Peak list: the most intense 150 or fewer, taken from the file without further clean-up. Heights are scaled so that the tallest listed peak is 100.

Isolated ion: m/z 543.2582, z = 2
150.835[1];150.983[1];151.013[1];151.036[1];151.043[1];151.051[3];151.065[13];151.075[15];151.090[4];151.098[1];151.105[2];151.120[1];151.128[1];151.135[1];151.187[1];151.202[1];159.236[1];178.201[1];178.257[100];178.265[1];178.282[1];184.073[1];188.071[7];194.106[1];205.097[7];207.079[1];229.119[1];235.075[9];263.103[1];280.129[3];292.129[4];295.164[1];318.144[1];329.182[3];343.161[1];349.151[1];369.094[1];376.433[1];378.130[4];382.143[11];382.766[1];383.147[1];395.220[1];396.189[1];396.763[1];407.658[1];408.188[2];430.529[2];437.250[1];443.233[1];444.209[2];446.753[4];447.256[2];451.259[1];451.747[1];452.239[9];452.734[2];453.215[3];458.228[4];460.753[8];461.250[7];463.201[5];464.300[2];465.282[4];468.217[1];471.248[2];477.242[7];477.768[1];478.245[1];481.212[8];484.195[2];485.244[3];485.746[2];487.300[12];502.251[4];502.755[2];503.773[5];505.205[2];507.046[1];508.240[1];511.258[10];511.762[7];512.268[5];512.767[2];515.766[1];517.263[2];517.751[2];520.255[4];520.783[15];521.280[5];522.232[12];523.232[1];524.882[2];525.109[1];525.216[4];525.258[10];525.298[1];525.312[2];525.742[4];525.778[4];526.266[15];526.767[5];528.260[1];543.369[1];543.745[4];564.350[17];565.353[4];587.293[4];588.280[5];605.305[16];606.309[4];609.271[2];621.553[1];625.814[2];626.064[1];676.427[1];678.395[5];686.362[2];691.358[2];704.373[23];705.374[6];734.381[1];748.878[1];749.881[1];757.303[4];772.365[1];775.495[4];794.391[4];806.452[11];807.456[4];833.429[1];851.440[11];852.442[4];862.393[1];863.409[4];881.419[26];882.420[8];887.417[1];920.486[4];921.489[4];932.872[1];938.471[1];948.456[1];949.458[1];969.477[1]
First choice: M[Oxidation]SFVQKGSW 0.99
Modifications: oxidation on M1
Chemical formula: C49H72N12O14S
Error: +0.6 ppm
Share of listed intensity explained: 32%
Bond coverage: 8 of 8
Protein: Collagen alpha-1(III) chain (COL3A1, P02461)
Residues: 2-10
Species: Homo sapiens
Observed mass: 1084.502 Da
Order taken from the database: none
Marked peaks:
- b(8), 881.42
- y(6), 704.37
- y(5), 605.31
- y(7), 851.44
- b(3), 382.14
- p-CH4SO++, 511.26
- b(2), 235.08
- b(4), 481.21
- b(8) M+1, 882.42
- p-CH4SO++ M+1, 511.76
- y(1), 205.10
- y(4), 477.24
- y(6) M+1, 705.37
- p-CH4SO++ M+2, 512.27
- y(5)-NH3, 588.28
- b(4)-H2O, 463.20
- b(8)-H2O, 863.41
- y(5) M+1, 606.31
- b(7), 794.39
- y(7) M+1, 852.44
- y(2), 292.13
- y(5)-H2O, 587.29
- a(4), 453.22
- b(5), 609.27
- p-CH4SO++ M+3, 512.77
- y(6)-H2O, 686.36
- y(8), 938.47
- y(7)-H2O, 833.43
- a(2), 207.08
- y(4) M+1, 478.25
- y(3), 349.15
- b(3) M+1, 383.15
- b(3)-CH4SO, 318.14

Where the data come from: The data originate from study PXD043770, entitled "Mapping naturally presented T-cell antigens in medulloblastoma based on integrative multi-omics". Material from Homo sapiens was analysed. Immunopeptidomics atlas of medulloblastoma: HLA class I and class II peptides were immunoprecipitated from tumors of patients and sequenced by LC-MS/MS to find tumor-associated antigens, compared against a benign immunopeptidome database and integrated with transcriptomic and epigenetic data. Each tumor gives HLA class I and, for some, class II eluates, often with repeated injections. Tissue lysed in CHAPS buffer; HLA-I (W6/32) and HLA-II (Tü39/L243) immunoaffinity purification, TFA elution, ultrafiltration; some ZipTip C18 desalted, others direct injection; label-free DDA on Orbitrap Fusion Lumos. Experimental condition: material: brain tumor tissue; clinical group: medulloblastoma; extract: HLA class I immunoprecipitation (W6/32). Peptides analyzed as is, no protease digest. Note that the data were acquired on Orbitrap Fusion Lumos with CID fragmentation.